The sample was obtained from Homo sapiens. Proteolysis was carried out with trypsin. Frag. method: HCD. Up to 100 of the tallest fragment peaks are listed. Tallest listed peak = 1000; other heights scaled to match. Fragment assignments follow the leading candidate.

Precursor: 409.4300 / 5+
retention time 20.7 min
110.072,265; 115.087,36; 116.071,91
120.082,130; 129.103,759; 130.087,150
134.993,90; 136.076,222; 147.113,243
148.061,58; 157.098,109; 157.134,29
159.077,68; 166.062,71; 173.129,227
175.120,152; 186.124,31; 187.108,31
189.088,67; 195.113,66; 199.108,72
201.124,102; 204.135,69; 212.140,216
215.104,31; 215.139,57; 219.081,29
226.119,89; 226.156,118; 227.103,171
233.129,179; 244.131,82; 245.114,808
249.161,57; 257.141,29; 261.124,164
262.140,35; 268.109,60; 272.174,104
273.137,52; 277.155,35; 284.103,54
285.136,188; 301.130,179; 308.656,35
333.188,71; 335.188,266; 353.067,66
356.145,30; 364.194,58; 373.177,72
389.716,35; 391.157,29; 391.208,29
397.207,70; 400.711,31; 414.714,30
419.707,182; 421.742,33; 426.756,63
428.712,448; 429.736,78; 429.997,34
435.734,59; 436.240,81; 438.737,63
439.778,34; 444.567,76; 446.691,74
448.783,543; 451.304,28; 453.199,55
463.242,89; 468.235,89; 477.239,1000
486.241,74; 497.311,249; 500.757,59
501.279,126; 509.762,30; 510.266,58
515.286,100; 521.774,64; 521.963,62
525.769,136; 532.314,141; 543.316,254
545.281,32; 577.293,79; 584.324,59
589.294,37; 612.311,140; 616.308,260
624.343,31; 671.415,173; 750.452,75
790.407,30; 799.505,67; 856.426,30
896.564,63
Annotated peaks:
m/z 147.113: y1
m/z 262.140: y2
m/z 543.316: y5
m/z 671.415: y6
m/z 799.505: y7
m/z 896.564: y8
m/z 448.783: y8 2+
m/z 497.311: y9 2+
m/z 501.279: b4
m/z 364.194: b6 2+
m/z 856.426: b7
m/z 428.712: b7 2+
m/z 477.239: b8 2+
m/z 525.769: b9 2+
m/z 129.103: y1-H2O
m/z 130.087: y1-NH3
m/z 244.131: y2-H2O
m/z 245.114: y2-NH3
m/z 439.778: y8-H2O 2+
m/z 419.707: b7-H2O 2+
m/z 468.235: b8-H2O 2+
m/z 356.145: internal PEE
m/z 397.207: internal PALD
m/z 451.304: internal PPKK
m/z 453.199: internal PEEP
First choice: RESKPEEPPPPKKPALDK [90%]
Modifications: none
Monoisotopic mass: 2042.1160 Da
Source protein: Menin (MEN1, O00255)
Residues: 485-502